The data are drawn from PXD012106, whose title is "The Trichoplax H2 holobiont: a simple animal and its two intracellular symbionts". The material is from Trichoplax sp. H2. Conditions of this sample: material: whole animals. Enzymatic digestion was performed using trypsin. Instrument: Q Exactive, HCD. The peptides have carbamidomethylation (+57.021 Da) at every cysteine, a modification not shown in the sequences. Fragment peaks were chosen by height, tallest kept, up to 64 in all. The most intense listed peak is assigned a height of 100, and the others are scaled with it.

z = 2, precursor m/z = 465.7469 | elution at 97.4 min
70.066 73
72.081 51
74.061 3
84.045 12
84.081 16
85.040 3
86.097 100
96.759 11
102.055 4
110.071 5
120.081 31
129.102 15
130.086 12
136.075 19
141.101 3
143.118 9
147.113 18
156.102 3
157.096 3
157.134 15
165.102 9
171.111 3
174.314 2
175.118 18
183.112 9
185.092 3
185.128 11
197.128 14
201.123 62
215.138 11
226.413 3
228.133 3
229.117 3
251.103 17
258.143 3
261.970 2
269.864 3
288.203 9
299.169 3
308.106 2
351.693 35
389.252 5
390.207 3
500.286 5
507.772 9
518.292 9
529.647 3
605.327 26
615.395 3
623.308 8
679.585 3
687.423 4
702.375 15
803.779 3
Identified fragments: y1 +R at 175.12, y2 +I at 288.20, y3 +T at 389.25, y4 +E at 518.29, y5 +S at 605.33, y6 +P at 702.38, y6 2+ at 351.69, b2 +DI at 229.12, y4-H2O at 500.29, a2 at 201.12, internal PS-CO at 157.10, internal PS at 185.09, internal TI-H2O at 197.13, internal TI at 215.14, P immonium at 70.07, T immonium at 74.06, E-H2O immonium at 84.05, L/I immonium at 86.10, E immonium at 102.06
Candidate: DIPSETIR (99%)
Formula: C39H67N11O15
Theoretical neutral mass: 929.4818 Da
Mass error: -2.8 ppm
Share of listed intensity explained: 57%
Protein: B30.2/SPRY domain-containing protein (TRIADDRAFT_61890, B3SC93)
Residues: 626-633
Stretches of unproven order: D1-I2